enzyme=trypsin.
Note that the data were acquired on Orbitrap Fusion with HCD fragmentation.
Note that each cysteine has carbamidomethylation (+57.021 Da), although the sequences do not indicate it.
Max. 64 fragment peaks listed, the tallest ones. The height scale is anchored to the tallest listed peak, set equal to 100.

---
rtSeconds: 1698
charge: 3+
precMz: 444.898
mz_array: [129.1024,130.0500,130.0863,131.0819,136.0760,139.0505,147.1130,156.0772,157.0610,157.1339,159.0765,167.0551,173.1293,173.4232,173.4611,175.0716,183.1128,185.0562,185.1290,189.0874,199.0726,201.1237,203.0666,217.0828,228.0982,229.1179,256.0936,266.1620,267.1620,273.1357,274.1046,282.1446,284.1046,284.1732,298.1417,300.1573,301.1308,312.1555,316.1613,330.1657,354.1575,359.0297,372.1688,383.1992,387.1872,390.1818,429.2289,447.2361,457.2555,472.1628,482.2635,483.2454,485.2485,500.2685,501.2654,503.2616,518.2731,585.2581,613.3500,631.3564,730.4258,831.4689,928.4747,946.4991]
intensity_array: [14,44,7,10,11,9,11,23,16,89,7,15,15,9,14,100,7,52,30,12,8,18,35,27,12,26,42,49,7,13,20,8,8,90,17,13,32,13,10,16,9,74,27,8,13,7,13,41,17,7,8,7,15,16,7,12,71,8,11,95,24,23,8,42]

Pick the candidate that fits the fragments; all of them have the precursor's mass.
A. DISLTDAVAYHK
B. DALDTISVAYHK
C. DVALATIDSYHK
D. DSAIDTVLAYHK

DSAIDTVLAYHK (D).

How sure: confident
Matched peaks:
129.1024,y1-H2O
130.0863,y1-NH3
131.0819,int(SA-CO)
136.0760,imm Y
147.1130,y1
157.1339,int(AI-CO)
159.0765,int(SA)
173.1293,int(TV-CO)
175.0716,a2
183.1128,int(TV-H2O)
185.0562,b2-H2O
185.1290,int(AI)
189.0874,int(DT-CO)
199.0726,int(DT-H2O)
201.1237,int(TV)
203.0666,b2
217.0828,int(DT)
229.1179,int(ID)
256.0936,b3-H2O
266.1620,y2-H2O
273.1357,int(YH-CO)
274.1046,b3
284.1732,y2
300.1573,int(AID)
301.1308,int(YH)
312.1555,int(IDT-H2O)
330.1657,int(IDT)
372.1688,int(AYH)
387.1872,b4
447.2361,y3
485.2485,int(LAYH)
518.2731,y4
585.2581,b6-H2O
631.3564,y5
730.4258,y6
831.4689,y7
946.4991,y8